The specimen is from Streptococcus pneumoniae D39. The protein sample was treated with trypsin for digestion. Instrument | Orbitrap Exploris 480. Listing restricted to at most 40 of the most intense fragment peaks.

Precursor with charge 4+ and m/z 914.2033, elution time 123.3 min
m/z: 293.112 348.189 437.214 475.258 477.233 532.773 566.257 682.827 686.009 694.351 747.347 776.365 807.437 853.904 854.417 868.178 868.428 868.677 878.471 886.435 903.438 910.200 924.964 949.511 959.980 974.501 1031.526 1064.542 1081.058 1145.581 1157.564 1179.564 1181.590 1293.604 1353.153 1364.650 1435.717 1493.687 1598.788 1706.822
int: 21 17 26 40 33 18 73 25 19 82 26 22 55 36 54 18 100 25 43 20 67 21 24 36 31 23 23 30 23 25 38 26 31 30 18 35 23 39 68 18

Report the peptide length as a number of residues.
31 residues in total.

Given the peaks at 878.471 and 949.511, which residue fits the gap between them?
Spacing 71.040 -> alanine (A), residue mass 71.037.

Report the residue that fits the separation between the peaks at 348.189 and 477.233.
That is a gap of 129.044, so it matches glutamate (E) (residue mass 129.043).

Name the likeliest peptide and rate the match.
  LAYEIQDFREGLYHIVNVEANDDAALKEFDR [99%]

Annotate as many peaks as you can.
{"293.11": "internal YE", "348.19": "b3", "437.21": "y3", "475.26": "y8^2+", "477.23": "b4", "532.77": "y9^2+", "566.26": "y4", "682.83": "y12^2+", "686.01": "y18^3+", "694.35": "y5", "747.35": "y13^2+", "807.44": "y6", "853.90": "y15^2+", "868.18": "y29^4+", "868.43": "b14^2+", "878.47": "y7", "903.44": "y16^2+", "924.96": "b15^2+", "949.51": "y8", "959.98": "y17^2+", "974.50": "b16^2+", "1031.53": "b17^2+", "1064.54": "y9", "1081.06": "b18^2+", "1145.58": "b19^2+", "1179.56": "y10", "1293.60": "y11", "1353.15": "b23^2+", "1364.65": "y12", "1435.72": "b12", "1493.69": "y13", "1598.79": "b13"}